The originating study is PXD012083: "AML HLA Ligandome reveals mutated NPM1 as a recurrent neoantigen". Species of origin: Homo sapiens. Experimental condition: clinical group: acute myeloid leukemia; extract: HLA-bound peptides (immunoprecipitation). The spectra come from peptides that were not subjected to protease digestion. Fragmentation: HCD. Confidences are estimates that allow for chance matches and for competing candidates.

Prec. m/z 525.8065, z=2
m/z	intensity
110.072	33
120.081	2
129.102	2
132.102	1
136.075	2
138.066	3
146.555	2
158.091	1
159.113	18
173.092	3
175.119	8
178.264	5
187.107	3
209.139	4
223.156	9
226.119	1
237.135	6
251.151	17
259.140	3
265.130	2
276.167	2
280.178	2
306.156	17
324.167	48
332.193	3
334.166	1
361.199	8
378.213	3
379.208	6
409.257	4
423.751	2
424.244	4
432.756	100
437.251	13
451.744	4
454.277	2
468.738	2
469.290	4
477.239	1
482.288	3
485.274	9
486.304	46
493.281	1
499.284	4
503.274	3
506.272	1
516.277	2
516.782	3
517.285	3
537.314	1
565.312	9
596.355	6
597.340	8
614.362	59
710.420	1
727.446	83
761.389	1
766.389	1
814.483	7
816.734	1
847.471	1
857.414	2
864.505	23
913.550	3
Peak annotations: 175.119 = y1+; 276.167 = y2+; 486.304 = y4+; 614.362 = y5+; 727.446 = y6+; 864.505 = y7+; 432.756 = y7++; 482.288 = y8++; 187.107 = b2+; 324.167 = b3+; 437.251 = b4+; 565.312 = b5+; 158.091 = y1-NH3+; 259.140 = y2-NH3+; 596.355 = y5-H2O+; 597.340 = y5-NH3+; 710.420 = y6-NH3+; 847.471 = y7-NH3+; 423.751 = y7-H2O++; 424.244 = y7-NH3++; 306.156 = b3-H2O+; 159.113 = a2+; 409.257 = a4+; 537.314 = a5+; 209.139 = internal VH-CO; 223.156 = internal HL-CO; 226.119 = internal QP; 237.135 = internal VH; 251.151 = internal HL; 379.208 = internal HLQ; 110.072 = imm(H)
Potential peptides:
1. SVHLQPITR: 99%
PTMs: none
Chemical formula: C46H79N15O13
Mass error: +0.3 ppm
Matched intensity: 85%
Bonds covered: 7 of 8
Species: Homo sapiens
Precursor neutral mass: 1049.598 Da
Order not shown by the fragments: P6-I7